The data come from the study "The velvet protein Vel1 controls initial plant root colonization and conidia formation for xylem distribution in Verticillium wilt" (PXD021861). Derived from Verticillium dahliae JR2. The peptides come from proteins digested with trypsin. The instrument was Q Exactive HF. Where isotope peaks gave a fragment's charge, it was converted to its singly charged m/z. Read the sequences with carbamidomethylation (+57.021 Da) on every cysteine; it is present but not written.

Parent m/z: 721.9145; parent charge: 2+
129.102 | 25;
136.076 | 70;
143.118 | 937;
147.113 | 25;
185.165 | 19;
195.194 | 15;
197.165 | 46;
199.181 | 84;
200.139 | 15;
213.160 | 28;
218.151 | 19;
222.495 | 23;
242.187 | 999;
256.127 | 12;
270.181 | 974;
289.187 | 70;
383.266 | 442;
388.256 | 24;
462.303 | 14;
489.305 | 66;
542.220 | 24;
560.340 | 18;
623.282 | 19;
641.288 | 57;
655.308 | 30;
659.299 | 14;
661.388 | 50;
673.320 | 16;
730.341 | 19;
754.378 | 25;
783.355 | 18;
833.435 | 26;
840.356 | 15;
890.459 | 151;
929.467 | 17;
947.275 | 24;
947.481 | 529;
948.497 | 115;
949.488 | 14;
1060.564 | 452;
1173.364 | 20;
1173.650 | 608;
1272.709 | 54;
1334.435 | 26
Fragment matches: -
Match: no confident match
Measured neutral mass: 1441.814 Da